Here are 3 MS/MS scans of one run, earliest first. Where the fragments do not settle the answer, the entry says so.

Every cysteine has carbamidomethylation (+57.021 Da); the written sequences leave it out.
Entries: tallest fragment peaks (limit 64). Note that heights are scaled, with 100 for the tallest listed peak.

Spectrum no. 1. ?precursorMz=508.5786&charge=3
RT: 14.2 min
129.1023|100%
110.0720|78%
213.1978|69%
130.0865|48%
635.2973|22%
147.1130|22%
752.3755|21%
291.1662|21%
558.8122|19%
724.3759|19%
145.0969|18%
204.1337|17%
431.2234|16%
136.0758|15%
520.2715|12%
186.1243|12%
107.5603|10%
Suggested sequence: ATYRPYHDGTASGK
Reliability: probable, 90%
Lower-ranked matches: nothing close
PTMs: none; Molecular formula: C66H98N20O22; Protein: Uncharacterized protein (DPMN_153821, A0A9D4FQL9); Organism: Dreissena polymorpha; Order not shown by the fragments: A1-Y6, G9-A11
Ion assignments: {"y1-H2O": 129.1023, "imm. H": 110.0720, "y1-NH3": 130.0865, "y7": 635.2973, "y1": 147.1130, "b6": 752.3755, "y3": 291.1662, "a6": 724.3759, "a2": 145.0969, "y2": 204.1337, "imm. Y": 136.0758, "y6": 520.2715, "y2-H2O": 186.1243}

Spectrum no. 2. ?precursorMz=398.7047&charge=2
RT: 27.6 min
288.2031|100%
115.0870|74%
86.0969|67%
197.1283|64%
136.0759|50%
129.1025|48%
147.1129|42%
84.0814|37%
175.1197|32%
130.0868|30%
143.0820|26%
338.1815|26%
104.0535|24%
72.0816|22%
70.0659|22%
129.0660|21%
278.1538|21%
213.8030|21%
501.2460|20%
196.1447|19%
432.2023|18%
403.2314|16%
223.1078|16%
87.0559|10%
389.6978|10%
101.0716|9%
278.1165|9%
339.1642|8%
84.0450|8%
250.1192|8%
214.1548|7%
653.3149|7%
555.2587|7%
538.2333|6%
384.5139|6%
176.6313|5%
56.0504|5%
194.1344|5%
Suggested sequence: not identified

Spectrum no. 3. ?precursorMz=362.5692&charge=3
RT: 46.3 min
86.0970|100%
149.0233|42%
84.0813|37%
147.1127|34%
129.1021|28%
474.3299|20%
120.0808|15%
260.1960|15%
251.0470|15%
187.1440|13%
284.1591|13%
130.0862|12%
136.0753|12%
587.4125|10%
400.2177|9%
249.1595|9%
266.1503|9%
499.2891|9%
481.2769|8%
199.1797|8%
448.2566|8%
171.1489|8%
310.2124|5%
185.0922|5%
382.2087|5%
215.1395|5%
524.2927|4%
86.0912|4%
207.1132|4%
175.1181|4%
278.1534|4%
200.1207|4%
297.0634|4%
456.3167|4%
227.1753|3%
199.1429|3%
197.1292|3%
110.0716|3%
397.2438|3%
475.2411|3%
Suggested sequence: KSPSVLLTLK
Reliability: probable, 90%
Lower-ranked matches: nothing close
PTMs: none; Molecular formula: C50H92N12O14; Protein: Xaa-Pro dipeptidase (DPMN_175637, A0A9D4IG83); Organism: Dreissena polymorpha; Order not shown by the fragments: K1-S4, L7-T8
Ion assignments: {"imm. L/I": 86.0970, "imm. K-NH3": 84.0813, "y1": 147.1127, "y1-H2O": 129.1021, "y4": 474.3299, "y2": 260.1960, "LT-CO internal": 187.1440, "PSV internal": 284.1591, "y1-NH3": 130.0862, "y5": 587.4125, "b4": 400.2177, "PSV-H2O internal": 266.1503, "b5": 499.2891, "b5-H2O": 481.2769, "LL-CO internal": 199.1797, "SP internal": 185.0922, "b4-H2O": 382.2087, "LT internal": 215.1395, "y4-H2O": 456.3167, "LL internal": 227.1753, "LT-H2O internal": 197.1292, "PSVL internal": 397.2438}

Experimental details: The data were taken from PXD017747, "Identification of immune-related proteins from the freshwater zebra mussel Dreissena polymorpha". The sample is from Dreissena polymorpha. The proteins were cleaved with trypsin. MS instrument: Q Exactive HF.